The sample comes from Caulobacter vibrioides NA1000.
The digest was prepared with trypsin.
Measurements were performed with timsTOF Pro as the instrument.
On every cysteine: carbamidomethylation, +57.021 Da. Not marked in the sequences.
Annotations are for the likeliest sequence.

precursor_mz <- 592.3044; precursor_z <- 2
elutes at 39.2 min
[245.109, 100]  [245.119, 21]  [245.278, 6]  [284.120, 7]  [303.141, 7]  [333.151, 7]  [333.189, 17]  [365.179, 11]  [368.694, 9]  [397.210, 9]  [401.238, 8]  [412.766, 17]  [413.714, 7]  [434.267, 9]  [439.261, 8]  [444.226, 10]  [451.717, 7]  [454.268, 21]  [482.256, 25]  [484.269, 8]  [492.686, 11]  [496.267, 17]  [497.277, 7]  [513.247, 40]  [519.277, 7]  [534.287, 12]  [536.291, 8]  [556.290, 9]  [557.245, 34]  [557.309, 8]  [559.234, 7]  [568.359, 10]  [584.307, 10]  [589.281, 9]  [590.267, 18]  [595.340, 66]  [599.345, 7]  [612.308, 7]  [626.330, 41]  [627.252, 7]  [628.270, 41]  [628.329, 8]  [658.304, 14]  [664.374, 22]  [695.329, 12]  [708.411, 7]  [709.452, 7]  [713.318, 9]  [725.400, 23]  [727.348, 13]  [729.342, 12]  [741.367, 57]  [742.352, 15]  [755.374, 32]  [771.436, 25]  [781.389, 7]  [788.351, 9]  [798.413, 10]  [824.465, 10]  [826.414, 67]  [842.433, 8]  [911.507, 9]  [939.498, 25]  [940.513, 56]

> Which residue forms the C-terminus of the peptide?
Glutamate, E.

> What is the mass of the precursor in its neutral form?
In daltons, 1182.594, from (m/z − 1.00728) × 2.

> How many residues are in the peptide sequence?
11 residues in total.

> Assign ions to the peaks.
y2 (245.109), internal DPA (284.120), b5 (482.256), internal PAICA (513.247), b6 (595.340), internal PAICAL (626.330), b7 (755.374), a8 (798.413), b8 (826.414), b9 (939.498)

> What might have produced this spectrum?
VVDPAICALPE, 0.98

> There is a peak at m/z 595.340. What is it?
m/z 595.340 = b6; the first 6 residues (VVDPAI), charge 1+.

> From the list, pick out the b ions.
b5, b6, b7, b8 and b9.